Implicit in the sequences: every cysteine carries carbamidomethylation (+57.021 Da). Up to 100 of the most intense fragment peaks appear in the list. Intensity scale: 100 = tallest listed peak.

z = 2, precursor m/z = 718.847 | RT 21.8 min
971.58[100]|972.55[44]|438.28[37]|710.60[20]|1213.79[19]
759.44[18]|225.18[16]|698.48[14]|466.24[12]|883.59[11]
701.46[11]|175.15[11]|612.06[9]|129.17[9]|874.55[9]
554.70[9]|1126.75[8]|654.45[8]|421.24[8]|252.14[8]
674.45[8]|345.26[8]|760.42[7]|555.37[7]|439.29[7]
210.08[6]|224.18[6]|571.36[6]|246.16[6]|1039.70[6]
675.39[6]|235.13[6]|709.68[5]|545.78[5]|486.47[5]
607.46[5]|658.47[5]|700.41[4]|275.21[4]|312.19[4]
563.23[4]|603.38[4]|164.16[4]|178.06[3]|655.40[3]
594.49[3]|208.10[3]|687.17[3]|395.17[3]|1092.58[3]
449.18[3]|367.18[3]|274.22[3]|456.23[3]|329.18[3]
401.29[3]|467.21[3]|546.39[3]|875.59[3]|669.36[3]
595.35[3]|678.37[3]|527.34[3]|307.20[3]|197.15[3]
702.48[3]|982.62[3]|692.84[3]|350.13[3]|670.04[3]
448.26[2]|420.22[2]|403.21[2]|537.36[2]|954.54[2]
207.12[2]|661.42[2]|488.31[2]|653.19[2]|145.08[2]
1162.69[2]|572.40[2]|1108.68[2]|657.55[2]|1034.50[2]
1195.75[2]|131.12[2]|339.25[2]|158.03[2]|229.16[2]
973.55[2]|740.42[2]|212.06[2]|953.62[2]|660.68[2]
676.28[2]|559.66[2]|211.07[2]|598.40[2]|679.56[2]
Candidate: VDNHPDTSPEVAR
Reliability: very high
Chemical formula: C59H93N19O23; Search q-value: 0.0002; Measured neutral mass: 1435.679 Da; Stretches of unproven order: V1-D2, P9-E10
Marked peaks:
| m/z | ion |
|---|---|
| 175.15 | y1 |
| 197.15 | b2-18 |
| 229.16 | y2-17 |
| 246.16 | y2 |
| 312.19 | b3-17 |
| 329.18 | b3 |
| 345.26 | y3 |
| 448.26 | b4-18 |
| 449.18 | b4-17 |
| 466.24 | b4 |
| 467.21 | b4 isotope |
| 554.70 | y10^2+ |
| 563.23 | b5 |
| 571.36 | y5 |
| 572.40 | y5 isotope |
| 612.06 | y11^2+ |
| 658.47 | y6 |
| 678.37 | b6 |
| 759.44 | y7 |
| 760.42 | y7 isotope |
| 874.55 | y8 |
| 875.59 | y8 isotope |
| 954.54 | y9-17 |
| 971.58 | y9 |
| 972.55 | y9 isotope |
| 1092.58 | b10 |

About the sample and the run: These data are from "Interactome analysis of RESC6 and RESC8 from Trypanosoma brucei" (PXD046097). The sample derives from Trypanosoma brucei. Sample conditions: strain: procyclic form 29-13; material: mitochondrial extract; extract: streptavidin pulldown of biotinylated proteins; genotype: RESC8-TurboID, RESC14 RNAi. Digestion: trypsin. Acquisition: HCD on Orbitrap Fusion Lumos. Low-resolution MS/MS; allow 0.5 m/z on fragment masses.